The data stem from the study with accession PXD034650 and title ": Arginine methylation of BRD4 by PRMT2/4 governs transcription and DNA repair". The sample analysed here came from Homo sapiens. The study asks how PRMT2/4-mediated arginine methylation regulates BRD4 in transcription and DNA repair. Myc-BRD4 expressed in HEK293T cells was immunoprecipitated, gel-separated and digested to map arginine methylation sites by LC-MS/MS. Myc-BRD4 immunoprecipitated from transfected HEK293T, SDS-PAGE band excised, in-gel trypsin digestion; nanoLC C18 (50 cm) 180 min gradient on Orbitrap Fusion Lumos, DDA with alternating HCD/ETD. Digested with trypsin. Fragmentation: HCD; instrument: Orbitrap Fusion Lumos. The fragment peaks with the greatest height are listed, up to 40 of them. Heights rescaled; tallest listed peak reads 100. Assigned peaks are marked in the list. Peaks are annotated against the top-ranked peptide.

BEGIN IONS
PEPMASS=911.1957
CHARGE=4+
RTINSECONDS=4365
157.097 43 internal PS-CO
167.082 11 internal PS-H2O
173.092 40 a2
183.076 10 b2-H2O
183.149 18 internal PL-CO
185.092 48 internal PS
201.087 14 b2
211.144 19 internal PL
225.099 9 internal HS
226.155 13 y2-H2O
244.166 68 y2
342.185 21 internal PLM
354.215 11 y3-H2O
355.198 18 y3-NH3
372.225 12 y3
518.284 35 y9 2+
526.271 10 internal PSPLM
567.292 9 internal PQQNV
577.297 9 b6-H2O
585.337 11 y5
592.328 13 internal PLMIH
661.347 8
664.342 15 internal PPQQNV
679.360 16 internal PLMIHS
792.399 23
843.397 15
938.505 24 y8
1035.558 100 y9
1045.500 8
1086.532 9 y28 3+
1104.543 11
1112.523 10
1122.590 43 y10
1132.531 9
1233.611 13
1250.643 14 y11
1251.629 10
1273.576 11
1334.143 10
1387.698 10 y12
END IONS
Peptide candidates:
1. EAPSPLMIHSPQM(ox)S(fo)QFQSLTHQSPPQQNVQPK (prob. 10%)
2. EAPSPLMIHSPQM(ox)SQFQS(fo)LTHQSPPQQNVQPK (prob. 10%)
3. EAPSPLMIHS(fo)PQM(ox)SQFQSLTHQSPPQQNVQPK (prob. 5%)
4. EAPSPLMIHSPQM(ox)SQFQSLT(fo)HQSPPQQNVQPK (prob. 5%)
5. something else (prob. 70%)
Precursor neutral mass: 3640.754 Da